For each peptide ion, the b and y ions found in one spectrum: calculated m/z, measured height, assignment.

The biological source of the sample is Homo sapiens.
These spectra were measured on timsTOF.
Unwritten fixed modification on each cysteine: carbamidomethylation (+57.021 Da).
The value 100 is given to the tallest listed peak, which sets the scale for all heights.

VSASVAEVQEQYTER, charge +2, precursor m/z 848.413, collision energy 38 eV
mz[304.162]=83 (y2)
mz[345.177]=32 (b4)
mz[405.209]=75 (y3)
mz[444.245]=69 (b5)
mz[515.282]=56 (b6)
mz[568.273]=52 (y4)
mz[644.325]=40 (b7)
mz[696.331]=32 (y5)
mz[743.393]=42 (b8)
mz[825.374]=19 (y6)
mz[871.452]=58 (b9)
mz[953.432]=43 (y7)
mz[1000.495]=23 (b10)
mz[1052.501]=100 (y8)
mz[1181.543]=29 (y9)
mz[1252.580]=57 (y10)

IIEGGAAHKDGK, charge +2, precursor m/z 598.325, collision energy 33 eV
mz[470.261]=29 (b5)
mz[584.315]=36 (y5)
mz[612.335]=22 (b7)
mz[783.411]=29 (y8)
mz[840.432]=75 (y9)
mz[877.489]=27 (b9)
mz[969.475]=100 (y10)
mz[1049.537]=32 (b11)
mz[1082.559]=18 (y11)

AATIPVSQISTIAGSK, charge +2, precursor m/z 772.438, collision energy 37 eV
mz[244.129]=85 (b3)
mz[357.213]=78 (b4)
mz[362.203]=77 (y4)
mz[454.266]=82 (b5)
mz[553.334]=44 (b6)
mz[576.335]=38 (y6)
mz[640.366]=30 (b7)
mz[663.367]=75 (y7)
mz[776.451]=22 (y8)
mz[881.509]=24 (b9)
mz[904.510]=49 (y9)
mz[991.542]=48 (y10)
mz[1090.610]=69 (y11)
mz[1187.663]=100 (y12)
mz[1300.747]=35 (y13)
mz[1397.763]=20 (b15)

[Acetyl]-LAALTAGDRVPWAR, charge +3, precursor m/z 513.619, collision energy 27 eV
mz[432.235]=35 (y3)
mz[450.246]=19 (y7^2)
mz[478.757]=15 (y8^2)
mz[512.308]=12 (b5)
mz[514.275]=46 (y9^2)
mz[621.341]=54 (y11^2)
mz[647.351]=13 (b12^2)
mz[656.860]=100 (y12^2)
mz[692.378]=10 (y13^2)
mz[1027.543]=23 (y9)

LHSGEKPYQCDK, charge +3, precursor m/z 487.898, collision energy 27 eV
mz[251.150]=16 (b2)
mz[326.674]=78 (b6^2)
mz[375.201]=100 (b7^2)
mz[405.676]=90 (y6^2)
mz[422.170]=66 (y3)
mz[469.724]=99 (y7^2)
mz[524.246]=43 (b5)
mz[562.756]=63 (y9^2)
mz[606.272]=21 (y10^2)
mz[658.290]=51 (b11^2)
mz[674.801]=72 (y11^2)
mz[713.292]=60 (y5)
mz[810.345]=83 (y6)
mz[938.440]=20 (y7)